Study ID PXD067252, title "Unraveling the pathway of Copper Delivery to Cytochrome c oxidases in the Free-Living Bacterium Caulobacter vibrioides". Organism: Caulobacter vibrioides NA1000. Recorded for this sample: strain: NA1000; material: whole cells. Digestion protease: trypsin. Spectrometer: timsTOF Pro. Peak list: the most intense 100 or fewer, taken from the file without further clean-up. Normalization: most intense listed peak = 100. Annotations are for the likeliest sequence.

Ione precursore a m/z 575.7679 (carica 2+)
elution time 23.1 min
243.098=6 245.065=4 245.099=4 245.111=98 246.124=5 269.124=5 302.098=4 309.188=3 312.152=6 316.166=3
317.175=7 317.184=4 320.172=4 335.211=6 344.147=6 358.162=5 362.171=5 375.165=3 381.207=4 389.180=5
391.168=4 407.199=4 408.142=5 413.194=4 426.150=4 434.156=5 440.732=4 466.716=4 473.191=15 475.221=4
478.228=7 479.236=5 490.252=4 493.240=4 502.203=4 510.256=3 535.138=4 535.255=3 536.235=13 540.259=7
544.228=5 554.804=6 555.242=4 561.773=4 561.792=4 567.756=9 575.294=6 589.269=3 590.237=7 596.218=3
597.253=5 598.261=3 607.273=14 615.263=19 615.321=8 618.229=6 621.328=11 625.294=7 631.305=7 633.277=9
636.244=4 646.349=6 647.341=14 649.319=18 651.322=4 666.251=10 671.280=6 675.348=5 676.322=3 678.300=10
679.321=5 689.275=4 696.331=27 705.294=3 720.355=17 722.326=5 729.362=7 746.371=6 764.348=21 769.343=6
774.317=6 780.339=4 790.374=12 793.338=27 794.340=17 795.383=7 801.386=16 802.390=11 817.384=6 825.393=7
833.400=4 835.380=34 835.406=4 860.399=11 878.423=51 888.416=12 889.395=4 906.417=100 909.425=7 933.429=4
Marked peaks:
245.111	y2 +PE
407.199	b3 +KYD
536.235	b4 +E
649.319	b5 +I
764.348	b6 +D
835.380	b7 +A
906.417	b8 +A
389.180	b3-H2O
631.305	b5-H2O
817.384	b7-H2O
888.416	b8-H2O
889.395	b8-NH3
493.240	b9-H2O 2+
621.328	a5
878.423	a8
358.162	internal DEI
408.142	internal YDE
473.191	internal DEID
Hits:
  KYDEIDAAPE 99%
Chemical formula: C50H75N11O20
Mass error: +2.0 ppm
Matched intensity: 43%
Cleavages seen: 6 of 9
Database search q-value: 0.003
Species: Caulobacter vibrioides
Neutral mass: 1149.521 Da
Specificity: one end was not made by the enzyme
Stretches of unproven order: K1-D3, P9-E10